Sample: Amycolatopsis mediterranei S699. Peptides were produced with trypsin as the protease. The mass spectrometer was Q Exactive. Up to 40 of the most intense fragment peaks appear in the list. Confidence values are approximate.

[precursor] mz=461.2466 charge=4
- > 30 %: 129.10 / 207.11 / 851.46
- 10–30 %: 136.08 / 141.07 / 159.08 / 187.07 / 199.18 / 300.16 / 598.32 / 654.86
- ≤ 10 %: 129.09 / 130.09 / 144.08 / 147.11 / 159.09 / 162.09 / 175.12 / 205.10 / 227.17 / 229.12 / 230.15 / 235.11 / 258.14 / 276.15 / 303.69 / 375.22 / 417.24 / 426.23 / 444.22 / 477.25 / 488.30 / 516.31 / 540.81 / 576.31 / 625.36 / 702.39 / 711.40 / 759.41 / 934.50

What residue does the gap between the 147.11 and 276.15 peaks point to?
It works out to 129.04, which fits glutamate (E) (residue mass 129.04).

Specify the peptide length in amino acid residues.
16 amino acid residues.

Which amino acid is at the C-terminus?
Residue: lysine (K).

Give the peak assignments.
147.11: y1+ +K; 276.15: y2+ +E; 375.22: y3+ +V; 488.30: y4+ +L; 625.36: y5+ +H; 851.46: y7+ +PE; 426.23: y7++; 540.81: y9++ +TK; 598.32: y10++ +D; 654.86: y11++ +L; 711.40: y12++ +L; 235.11: b2+ +SF; 129.10: y1-H2O+; 130.09: y1-NH3+; 258.14: y2-H2O+; 207.11: a2+; 159.08: internal GE-CO; 187.07: internal GE; 199.18: internal LL-CO; 205.10: internal FG; 227.17: internal LL; 229.12: internal LD; 230.15: internal TK; 300.16: internal GEL; 477.25: internal PEHL; 576.31: internal PEHLV

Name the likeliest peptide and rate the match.
1. SFGELLDTKPEHLVEK | 99%
Another precursor seems to contribute: YGWVLER (2+, m/z 461.74): 175.12: y1+; 417.24: y3+; 516.31: y4+; 702.39: y5+; 759.41: y6+